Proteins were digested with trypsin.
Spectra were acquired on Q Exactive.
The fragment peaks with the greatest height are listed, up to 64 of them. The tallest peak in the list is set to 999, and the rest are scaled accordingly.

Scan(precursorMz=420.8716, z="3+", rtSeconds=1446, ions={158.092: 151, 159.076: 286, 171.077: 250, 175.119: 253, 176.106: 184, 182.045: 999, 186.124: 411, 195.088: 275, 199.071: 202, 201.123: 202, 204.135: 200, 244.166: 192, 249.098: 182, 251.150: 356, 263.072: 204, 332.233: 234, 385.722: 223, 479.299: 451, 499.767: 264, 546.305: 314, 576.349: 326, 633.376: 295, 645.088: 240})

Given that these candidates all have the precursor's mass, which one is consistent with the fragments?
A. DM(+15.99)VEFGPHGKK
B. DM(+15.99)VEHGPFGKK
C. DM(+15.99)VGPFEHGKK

(B)
Count of matched b and y ions: 4 for A, 7 for B and 3 for C.

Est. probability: 0.99
Fragment matches: 332.23 [y3 +GKK] | 479.30 [y4 +F] | 576.35 [y5 +P] | 633.38 [y6 +G] | 385.72 [y7++ +H] | 499.77 [y9++ +VE] | 263.07 [b2 +DM(+15.99)] | 199.07 [b2-CH4SO]